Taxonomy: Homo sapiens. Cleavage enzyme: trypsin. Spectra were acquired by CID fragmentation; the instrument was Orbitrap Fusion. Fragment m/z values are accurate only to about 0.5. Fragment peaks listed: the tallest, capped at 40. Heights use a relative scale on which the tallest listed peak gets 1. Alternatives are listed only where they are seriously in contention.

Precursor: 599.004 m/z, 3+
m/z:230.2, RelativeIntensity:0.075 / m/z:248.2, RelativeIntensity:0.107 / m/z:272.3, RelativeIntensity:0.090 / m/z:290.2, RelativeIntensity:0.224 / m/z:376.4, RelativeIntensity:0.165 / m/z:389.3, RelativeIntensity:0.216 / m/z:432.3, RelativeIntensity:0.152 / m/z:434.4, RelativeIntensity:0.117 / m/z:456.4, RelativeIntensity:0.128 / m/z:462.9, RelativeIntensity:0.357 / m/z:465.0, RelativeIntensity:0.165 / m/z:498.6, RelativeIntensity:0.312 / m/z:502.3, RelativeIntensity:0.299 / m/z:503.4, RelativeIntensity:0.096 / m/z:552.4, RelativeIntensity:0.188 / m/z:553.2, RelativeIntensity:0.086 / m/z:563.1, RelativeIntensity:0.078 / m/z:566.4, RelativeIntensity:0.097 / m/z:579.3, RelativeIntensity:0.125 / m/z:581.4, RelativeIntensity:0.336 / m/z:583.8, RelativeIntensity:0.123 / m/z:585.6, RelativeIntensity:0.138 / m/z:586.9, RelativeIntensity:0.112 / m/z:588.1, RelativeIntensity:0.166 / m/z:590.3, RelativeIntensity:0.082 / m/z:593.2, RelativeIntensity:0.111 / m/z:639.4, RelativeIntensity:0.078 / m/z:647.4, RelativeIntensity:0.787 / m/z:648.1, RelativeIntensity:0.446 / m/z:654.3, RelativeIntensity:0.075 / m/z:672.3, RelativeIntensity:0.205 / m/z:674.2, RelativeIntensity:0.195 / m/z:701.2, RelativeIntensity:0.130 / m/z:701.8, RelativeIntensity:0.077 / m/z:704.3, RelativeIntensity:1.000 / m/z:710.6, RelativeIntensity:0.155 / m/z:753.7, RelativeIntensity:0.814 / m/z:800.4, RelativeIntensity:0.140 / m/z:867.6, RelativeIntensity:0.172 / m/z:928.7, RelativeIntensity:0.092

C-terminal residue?
It is arginine (R).

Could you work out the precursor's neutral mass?
Result 1793.990 Da; calc: (m/z − 1.00728) × 3.

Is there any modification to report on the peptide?
Affirmative: a TMT 6/10/11-plex tag on the N-terminus and acetylation on K9.

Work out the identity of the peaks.
290.2 is y2 +DR, 389.3 is y3 +V, 502.3 is y4 +I, 672.3 is y5 +K[Acetyl], 800.4 is y6 +Q, 928.7 is y8 +GA, 465.0 is y8^2, 867.6 is b5, 462.9 is b6^2 +G, 498.6 is b7^2 +A, 647.4 is b9^2 +QK[Acetyl], 753.7 is b11^2 +IV, 654.3 is y5-H2O, 563.1 is a3, 704.3 is b4 or b10^2, 593.2 is precursor-H2O^3, 503.4 is y4+i

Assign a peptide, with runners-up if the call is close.
#1 [TMT6plex]-FVDLYGAQK[Acetyl]IVDR (0.99)

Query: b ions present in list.
b5, b6, b7, b9 and b11.

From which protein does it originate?
Trifunctional enzyme subunit alpha, mitochondrial (HADHA, P40939), residues 720 to 732.